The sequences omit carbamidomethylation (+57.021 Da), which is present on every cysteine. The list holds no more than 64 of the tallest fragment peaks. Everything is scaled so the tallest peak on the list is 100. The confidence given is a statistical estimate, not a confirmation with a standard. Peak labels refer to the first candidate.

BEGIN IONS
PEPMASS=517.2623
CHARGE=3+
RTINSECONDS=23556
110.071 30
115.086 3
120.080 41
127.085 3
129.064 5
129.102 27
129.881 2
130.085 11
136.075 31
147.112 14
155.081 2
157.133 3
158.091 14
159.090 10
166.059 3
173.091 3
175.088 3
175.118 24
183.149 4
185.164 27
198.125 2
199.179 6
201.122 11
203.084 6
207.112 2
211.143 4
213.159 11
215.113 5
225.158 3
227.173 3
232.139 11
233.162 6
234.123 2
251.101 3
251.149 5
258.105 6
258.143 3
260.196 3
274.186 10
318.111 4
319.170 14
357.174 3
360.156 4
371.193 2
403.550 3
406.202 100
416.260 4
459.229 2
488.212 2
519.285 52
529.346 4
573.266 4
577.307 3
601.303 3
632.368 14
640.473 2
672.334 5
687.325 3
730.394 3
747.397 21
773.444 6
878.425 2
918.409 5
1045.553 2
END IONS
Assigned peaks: 175.118 = y1 +R | 232.139 = y2 +G | 319.170 = y3 +S | 406.202 = y4 +S | 519.285 = y5 +I | 632.368 = y6 +L | 747.397 = y7 +D | 213.159 = b2 +LV | 601.303 = b6 | 672.334 = b7 +A | 158.091 = y1-NH3 | 215.113 = y2-NH3 | 185.164 = a2 | 129.064 = int GA | 175.088 = int MA-CO | 199.179 = int LI-CO | 201.122 = int IS | 203.084 = int MA | 227.173 = int LI | 258.105 = int GAE | 318.111 = int AMD | 357.174 = int VGAE | 360.156 = int MDL
Leading candidate: LVGAEMAMDLISSGR
Posterior probability: 99%
PTMs: none
Molecular formula: C64H112N18O22S2
Calculated monoisotopic mass: 1548.7640 Da
Intensity explained: 56%
Protein: Peroxisomal bifunctional enzyme (TRIADDRAFT_63801, B3RQJ3)
Position in protein: 136-150
Measured neutral mass: 1548.765 Da

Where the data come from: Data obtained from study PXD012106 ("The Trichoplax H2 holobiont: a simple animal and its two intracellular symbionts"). The sample under study is from Trichoplax sp. H2. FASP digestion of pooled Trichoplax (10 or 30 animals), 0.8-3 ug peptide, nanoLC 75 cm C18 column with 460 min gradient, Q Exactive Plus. Experimental condition: material: whole animals. Peptides were generated by digestion with trypsin. Fragmentation by HCD.